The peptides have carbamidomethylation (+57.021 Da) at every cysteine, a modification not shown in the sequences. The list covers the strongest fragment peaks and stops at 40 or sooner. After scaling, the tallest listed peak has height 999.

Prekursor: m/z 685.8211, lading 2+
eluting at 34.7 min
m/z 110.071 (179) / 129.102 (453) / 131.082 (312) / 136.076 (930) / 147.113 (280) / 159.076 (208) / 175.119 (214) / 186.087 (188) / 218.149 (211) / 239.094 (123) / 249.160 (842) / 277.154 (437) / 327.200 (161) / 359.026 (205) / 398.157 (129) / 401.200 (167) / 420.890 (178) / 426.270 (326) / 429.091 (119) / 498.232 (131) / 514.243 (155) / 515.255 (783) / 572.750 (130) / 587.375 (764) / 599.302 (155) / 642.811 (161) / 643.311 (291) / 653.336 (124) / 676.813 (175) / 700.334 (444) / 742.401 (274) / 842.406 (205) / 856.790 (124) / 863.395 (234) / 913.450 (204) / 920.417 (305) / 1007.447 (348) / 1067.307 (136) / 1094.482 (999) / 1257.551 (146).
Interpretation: LYSSGYGQPENR (almost certain, 99%)
Bond coverage: 9 of 11; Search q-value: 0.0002; Taxon: Marchantia polymorpha; Order taken from the database: P9-N11
Annotation:
| m/z | ion |
|---|---|
| 1094.482 | y10 |
| 136.076 | imm. Y |
| 249.160 | a2 |
| 515.255 | y4 |
| 700.334 | y6 |
| 277.154 | b2 |
| 1007.447 | y9 |
| 920.417 | y8 |
| 643.311 | y5 |
| 863.395 | y7 |
| 175.119 | y1 |
| 186.087 | internal-GQ |
| 676.813 | p-H2O++ |
| 1257.551 | y11 |
| 498.232 | y4-NH3 |

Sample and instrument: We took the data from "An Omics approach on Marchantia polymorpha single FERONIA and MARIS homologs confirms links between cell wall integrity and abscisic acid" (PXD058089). The sample comes from Marchantia polymorpha. Sample details: run type: fraction series; material: thallus with rhizoids; pooled conditions: Tak-1, Tak-2, Mpfer-1, Mpmri-1; extract: strong cation exchange fractionation; fraction: SCX fraction 6. Digested with trypsin. These are HCD spectra acquired on Q Exactive Plus.